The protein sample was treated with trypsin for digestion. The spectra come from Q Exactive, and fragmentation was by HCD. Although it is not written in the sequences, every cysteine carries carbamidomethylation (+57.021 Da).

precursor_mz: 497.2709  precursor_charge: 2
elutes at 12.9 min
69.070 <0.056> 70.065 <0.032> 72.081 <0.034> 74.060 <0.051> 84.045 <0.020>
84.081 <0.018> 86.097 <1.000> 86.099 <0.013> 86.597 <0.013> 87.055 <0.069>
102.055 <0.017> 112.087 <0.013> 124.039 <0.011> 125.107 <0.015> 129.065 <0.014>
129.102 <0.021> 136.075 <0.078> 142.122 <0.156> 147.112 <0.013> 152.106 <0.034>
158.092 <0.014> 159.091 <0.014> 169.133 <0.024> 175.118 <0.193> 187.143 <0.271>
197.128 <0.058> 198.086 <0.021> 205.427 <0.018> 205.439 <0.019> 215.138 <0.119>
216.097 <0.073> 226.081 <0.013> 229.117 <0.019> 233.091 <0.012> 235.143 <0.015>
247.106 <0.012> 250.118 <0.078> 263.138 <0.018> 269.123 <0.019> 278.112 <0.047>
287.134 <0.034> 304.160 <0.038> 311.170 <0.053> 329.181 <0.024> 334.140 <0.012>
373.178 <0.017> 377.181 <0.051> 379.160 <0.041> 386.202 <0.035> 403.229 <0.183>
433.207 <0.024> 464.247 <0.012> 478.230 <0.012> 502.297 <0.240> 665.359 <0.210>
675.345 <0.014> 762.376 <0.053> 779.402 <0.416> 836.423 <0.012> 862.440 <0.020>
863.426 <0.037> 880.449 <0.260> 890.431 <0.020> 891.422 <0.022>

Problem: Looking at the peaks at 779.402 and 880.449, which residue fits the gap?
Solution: For a gap of 101.047, the match is threonine (T), with residue mass 101.048.

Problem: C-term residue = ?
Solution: Arginine (R)

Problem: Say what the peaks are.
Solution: y(1) +R (175.118); y(2) +E (304.160); y(3) +V (403.229); y(4) +V (502.297); y(5) +Y (665.359); y(6) +N (779.402); y(7) +T (880.449); b(2) +IT (215.138); b(3) +N (329.181); y(1)-NH3 (158.092); y(2)-NH3 (287.134); y(3)-NH3 (386.202); y(6)-NH3 (762.376); y(7)-H2O (862.440); y(7)-NH3 (863.426); b(2)-H2O (197.128); b(3)-H2O (311.170); a(2) (187.143); int. TN-H2O (198.086); int. TN (216.097); int. VE (229.117); int. YV-CO (235.143); int. NY-CO (250.118); int. YV (263.138); int. NY (278.112); int. NYV (377.181); int. TNY (379.160); int. TNYV (478.230); V immonium (72.081); T immonium (74.060); E-H2O immonium (84.045); L/I immonium (86.097); N immonium (87.055); E immonium (102.055); R-NH3 immonium (112.087); Y immonium (136.075)

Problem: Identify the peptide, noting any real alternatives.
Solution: ITNYVVER [almost certain]

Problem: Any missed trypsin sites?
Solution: Missed sites: 0.

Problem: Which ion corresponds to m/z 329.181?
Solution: The ion at m/z 329.181 is b(3), corresponding to the first 3 residues (ITN), charge 1+.

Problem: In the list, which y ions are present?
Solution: y1, y2, y3, y4, y5, y6 and y7.